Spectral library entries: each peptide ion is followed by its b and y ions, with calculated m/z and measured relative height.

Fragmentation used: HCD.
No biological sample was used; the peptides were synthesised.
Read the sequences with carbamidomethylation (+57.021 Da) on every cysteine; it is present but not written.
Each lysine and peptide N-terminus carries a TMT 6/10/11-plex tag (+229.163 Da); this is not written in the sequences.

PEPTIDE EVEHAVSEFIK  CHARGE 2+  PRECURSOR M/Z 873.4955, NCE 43
[359.2128, 999] <b1>, [376.2757, 599] <y1>, [398.2136, 110] <b5^2>,
[447.7478, 30] <b6^2>, [458.2812, 470] <b2>, [489.3598, 200] <y2>,
[491.2638, 20] <b7^2>, [587.3238, 879] <b3>, [636.4282, 170] <y3>,
[724.3827, 519] <b4>, [765.4708, 50] <y4>, [795.4199, 360] <b5>,
[852.5028, 160] <y5>, [894.4882, 120] <b6>, [951.5712, 80] <y6>,
[981.5203, 30] <b7>, [1022.6083, 70] <y7>, [1110.5629, 60] <b8>,
[1159.6672, 20] <y8>, [1257.6312, 30] <b9>

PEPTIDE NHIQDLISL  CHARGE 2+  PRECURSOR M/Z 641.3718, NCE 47
[110.0706, 50] <Imm-H>, [132.1019, 50] <y1>, [219.1339, 60] <y2>,
[344.2131, 280] <b1>, [361.7110, 140] <b4^2>, [419.2245, 330] <b5^2>,
[481.2720, 999] <b2>, [594.3561, 170] <b3>, [722.4147, 20] <b4>,
[837.4417, 90] <b5>

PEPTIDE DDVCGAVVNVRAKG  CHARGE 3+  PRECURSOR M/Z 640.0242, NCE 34
[345.1971, 719] <b1>, [380.2556, 160] <y5^2>, [433.2972, 230] <y2>,
[437.2770, 50] <y6^2>, [460.2241, 999] <b2>, [486.8112, 110] <y7^2>,
[504.3343, 519] <y3>, [536.3455, 50] <y8^2>, [559.2925, 260] <b3>,
[571.8640, 60] <y9^2>, [600.3747, 240] <y10^2>, [660.4354, 60] <y4>,
[680.3901, 460] <y11^2>, [707.8691, 170] <b11^2>, [719.3232, 100] <b4>,
[729.9243, 919] <y12^2>, [776.3446, 330] <b5>, [787.4377, 460] <y13^2>,
[847.3817, 739] <b6>, [946.4501, 370] <b7>, [972.6152, 130] <y7>,
[1045.5186, 70] <b8>, [1071.6836, 50] <y8>, [1159.5615, 60] <b9>,
[1199.7422, 90] <y10>, [1359.7728, 60] <y11>

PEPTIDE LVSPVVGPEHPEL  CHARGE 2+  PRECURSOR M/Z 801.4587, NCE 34
[261.1445, 50] <y2>, [343.2543, 320] <b1>, [358.1973, 899] <y3>,
[442.3227, 340] <b2>, [495.2562, 180] <y4>, [529.3547, 400] <b3>,
[622.8636, 999] <b10^2>, [626.4075, 10] <b4>, [671.3900, 110] <b11^2>,
[721.3515, 100] <y6>, [725.4759, 619] <b5>, [735.9113, 360] <b12^2>,
[778.3730, 180] <y7>, [824.5443, 799] <b6>, [877.4414, 60] <y8>,
[881.5658, 460] <b7>, [1073.5626, 70] <y10>, [1107.6611, 719] <b9>,
[1160.5946, 80] <y11>, [1244.7201, 300] <b10>, [1259.6631, 60] <y12>